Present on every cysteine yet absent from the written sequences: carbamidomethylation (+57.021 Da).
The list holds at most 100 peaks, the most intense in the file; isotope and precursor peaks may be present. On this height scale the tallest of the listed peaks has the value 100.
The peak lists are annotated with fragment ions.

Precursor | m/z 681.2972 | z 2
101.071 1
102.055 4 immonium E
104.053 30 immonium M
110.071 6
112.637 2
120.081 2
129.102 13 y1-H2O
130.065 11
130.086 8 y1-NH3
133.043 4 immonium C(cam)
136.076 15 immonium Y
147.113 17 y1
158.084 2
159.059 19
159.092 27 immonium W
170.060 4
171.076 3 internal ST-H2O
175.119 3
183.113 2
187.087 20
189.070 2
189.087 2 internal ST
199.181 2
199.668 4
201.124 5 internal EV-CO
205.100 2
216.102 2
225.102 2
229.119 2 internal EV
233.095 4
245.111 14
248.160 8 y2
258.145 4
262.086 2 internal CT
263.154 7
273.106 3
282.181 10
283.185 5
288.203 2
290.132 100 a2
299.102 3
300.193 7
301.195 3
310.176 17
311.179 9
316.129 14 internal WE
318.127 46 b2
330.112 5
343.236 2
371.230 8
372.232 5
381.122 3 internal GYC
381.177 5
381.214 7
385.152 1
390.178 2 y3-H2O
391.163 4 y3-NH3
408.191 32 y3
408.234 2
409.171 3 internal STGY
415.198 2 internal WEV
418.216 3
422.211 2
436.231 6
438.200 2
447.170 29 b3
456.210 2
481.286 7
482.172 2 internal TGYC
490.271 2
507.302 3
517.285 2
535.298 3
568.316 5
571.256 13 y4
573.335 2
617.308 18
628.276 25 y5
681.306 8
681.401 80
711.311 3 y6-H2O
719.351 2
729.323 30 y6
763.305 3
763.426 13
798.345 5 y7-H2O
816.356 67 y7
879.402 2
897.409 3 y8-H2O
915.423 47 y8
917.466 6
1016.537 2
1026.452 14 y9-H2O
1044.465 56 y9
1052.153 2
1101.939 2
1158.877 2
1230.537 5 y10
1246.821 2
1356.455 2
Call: MWEVSTGYCTK
Conf.: almost certain
Mods: only the fixed ones; Calculated monoisotopic mass: 1360.5792 Da; Share of listed intensity explained: 62%; Bonds covered: 10 of 10; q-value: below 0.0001

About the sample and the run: Sample origin: Schistosoma mansoni. Recorded for this sample: material: esophageal fragment; time: adult, 45 days after mouse infection. The protein sample was treated with trypsin for digestion.